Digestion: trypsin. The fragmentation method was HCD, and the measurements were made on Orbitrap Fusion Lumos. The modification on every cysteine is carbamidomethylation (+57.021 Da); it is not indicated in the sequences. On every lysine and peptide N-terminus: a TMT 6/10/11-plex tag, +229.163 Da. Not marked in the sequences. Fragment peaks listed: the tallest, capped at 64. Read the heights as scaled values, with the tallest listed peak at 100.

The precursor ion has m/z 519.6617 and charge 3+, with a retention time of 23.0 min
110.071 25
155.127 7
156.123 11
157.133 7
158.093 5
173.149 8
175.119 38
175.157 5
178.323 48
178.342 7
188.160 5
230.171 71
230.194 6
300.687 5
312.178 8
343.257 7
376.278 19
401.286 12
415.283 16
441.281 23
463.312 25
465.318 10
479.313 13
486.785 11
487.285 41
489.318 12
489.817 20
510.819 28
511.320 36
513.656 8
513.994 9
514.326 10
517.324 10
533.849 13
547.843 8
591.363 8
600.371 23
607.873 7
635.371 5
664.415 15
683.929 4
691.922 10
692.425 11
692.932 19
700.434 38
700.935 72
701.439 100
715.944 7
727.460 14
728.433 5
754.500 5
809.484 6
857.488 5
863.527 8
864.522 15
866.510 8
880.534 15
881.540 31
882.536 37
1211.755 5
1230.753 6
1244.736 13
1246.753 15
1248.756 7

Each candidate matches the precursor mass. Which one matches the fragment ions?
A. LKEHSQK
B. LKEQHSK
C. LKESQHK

Best fit: B
Series b and y, matched ions: 6 for A, 11 for B and 6 for C.

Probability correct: 0.95
What each peak is: 230.171 [intact tag], 463.312 [y(2)], 110.071 [imm. H], 600.371 [y(3)], 376.278 [y(1)], 415.283 [b(3)^2+], 479.313 [b(4)^2+], 514.326 [precursor-17^3+ 13C], 513.994 [precursor-17^3+], 513.656 [precursor-18^3+], 547.843 [b(5)^2+], 591.363 [b(6)^2+], 343.257 [b(1)], 607.873 [y(6)^2+], 728.433 [y(4)], 300.687 [y(3)^2+]